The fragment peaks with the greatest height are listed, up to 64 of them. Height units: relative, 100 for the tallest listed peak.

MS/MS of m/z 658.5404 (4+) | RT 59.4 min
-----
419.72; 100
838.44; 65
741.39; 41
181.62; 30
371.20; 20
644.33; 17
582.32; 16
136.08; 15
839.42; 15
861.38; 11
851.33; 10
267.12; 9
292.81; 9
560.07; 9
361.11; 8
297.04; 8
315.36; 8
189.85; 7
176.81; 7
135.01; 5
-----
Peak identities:
- 644.33: y8
- 741.39: y9 +P
- 371.20: y9++
- 838.44: y10 +P
- 419.72: y10++
- 851.33: b9
- 267.12: a2
- 361.11: int(GGMD)
- 136.08: Imm-Y
Top hit: MYQGGEAGGPAAGGMDEDVPPSAGGAGPK, probability 0.60
Measured neutral mass: 2630.132 Da

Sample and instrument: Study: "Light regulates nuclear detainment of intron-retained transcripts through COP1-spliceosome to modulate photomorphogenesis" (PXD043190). Sample: Arabidopsis thaliana. Recorded for this sample: genotype: DCS2 overexpression (YFP tag); treatment: immunoprecipitation bait DCS2 (YFP tag). Digestion of the proteins employed trypsin. Acquired on Orbitrap Fusion with HCD.